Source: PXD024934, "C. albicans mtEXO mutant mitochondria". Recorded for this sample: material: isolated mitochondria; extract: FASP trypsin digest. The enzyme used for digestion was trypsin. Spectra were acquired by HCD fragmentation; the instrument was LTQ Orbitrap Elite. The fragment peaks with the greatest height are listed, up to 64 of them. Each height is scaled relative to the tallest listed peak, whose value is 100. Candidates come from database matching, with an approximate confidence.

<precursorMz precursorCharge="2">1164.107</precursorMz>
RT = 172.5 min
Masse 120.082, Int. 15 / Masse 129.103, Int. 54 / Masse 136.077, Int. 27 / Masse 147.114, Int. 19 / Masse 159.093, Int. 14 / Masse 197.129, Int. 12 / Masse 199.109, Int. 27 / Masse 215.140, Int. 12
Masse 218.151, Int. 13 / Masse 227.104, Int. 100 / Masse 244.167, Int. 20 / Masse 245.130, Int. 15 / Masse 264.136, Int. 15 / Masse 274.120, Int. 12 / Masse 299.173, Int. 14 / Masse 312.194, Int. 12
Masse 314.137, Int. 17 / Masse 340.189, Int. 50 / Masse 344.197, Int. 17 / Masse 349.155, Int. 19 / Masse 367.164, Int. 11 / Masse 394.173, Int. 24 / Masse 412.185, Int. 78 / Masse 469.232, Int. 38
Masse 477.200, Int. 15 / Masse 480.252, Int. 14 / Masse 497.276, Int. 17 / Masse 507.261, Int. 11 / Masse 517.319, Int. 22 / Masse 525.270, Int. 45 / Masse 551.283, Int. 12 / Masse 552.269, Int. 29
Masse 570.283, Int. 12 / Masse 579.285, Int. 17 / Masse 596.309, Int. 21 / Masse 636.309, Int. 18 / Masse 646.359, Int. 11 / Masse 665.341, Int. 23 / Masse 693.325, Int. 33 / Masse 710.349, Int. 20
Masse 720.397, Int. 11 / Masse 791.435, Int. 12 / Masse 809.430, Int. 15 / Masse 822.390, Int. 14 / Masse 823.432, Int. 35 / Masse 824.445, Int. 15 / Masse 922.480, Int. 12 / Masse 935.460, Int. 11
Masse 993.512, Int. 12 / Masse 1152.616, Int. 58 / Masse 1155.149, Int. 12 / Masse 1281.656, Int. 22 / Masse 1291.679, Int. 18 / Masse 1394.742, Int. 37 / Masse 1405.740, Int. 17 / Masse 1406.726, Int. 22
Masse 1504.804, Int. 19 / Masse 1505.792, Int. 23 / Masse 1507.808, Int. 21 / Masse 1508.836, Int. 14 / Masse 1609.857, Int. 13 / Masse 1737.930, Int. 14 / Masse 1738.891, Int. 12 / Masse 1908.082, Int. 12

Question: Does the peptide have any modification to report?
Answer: No, nothing to report.

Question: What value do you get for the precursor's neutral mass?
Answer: 2326.199 Da, where the mass equals 2 times (m/z − 1.00728).

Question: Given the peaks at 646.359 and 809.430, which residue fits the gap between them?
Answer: Difference 163.071, in line with tyrosine (Y) (residue mass 163.063).

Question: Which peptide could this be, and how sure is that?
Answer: YSPEIETILEPFVYEWIAK
Reliability: 0.99
Alternative assignments: -

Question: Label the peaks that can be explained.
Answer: Imm-F at 120.082, y1-H2O at 129.103, Imm-Y at 136.077, y1 at 147.114, Imm-W at 159.093, y2 at 218.151, internal-SPE at 314.137, internal-PEI at 340.189, internal-PFV at 344.197, internal-PEIE at 469.232, b4 at 477.200, internal-PFVY at 507.261, y4 at 517.319, internal-PEIET at 570.283, internal-PFVYE at 636.309, y5 at 646.359, y6 at 809.430, internal-PFVYEW at 822.390, y9 at 1152.616, y10 at 1281.656, y11 at 1394.742, y14 at 1737.930

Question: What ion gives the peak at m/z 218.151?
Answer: The identity of the m/z 218.151 peak is y2: the last 2 residues (AK), charge 1+.

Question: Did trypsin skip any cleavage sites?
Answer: No missed cleavages.